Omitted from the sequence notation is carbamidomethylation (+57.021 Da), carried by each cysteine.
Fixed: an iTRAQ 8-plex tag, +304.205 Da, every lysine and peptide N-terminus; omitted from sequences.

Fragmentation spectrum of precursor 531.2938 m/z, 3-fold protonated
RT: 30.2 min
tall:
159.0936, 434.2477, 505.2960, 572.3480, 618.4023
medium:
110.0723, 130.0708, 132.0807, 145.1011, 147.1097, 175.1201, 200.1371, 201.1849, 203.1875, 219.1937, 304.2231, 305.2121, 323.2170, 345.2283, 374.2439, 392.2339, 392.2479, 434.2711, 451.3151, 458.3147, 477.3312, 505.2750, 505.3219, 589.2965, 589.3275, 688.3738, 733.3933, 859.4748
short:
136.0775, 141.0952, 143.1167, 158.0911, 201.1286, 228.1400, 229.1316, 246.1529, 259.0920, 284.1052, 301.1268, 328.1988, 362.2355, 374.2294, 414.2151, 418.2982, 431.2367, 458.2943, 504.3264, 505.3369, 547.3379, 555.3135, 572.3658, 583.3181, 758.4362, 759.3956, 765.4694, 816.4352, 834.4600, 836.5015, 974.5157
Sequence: EALDTWNIVAR - 99%
Mods: only the fixed ones; Elemental formula: C64[13C]7H114N19[15N]O21; Monoisotopic mass: 1590.8673 Da; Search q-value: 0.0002; Measured neutral mass: 1590.860 Da
Identified fragments: y1+ at 175.1201, y2+ at 246.1529, y3+ at 345.2283, y4+ at 458.3147, y5+ at 572.3480, y6+ at 758.4362, y7+ at 859.4748, y8+ at 974.5157, b1+ at 434.2477, b2+ at 505.2960, b4+ at 733.3933, b5+ at 834.4600, y1-NH3+ at 158.0911, y2-NH3+ at 229.1316, y3-NH3+ at 328.1988, b5-H2O+ at 816.4352, int(WNI) at 414.2151, imm. W at 159.0936, cleaved tag at 305.2121

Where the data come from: In terms of species, the sample is from Arachis hypogaea. The peptides result from digestion with trypsin. Which instrument? TripleTOF 5600.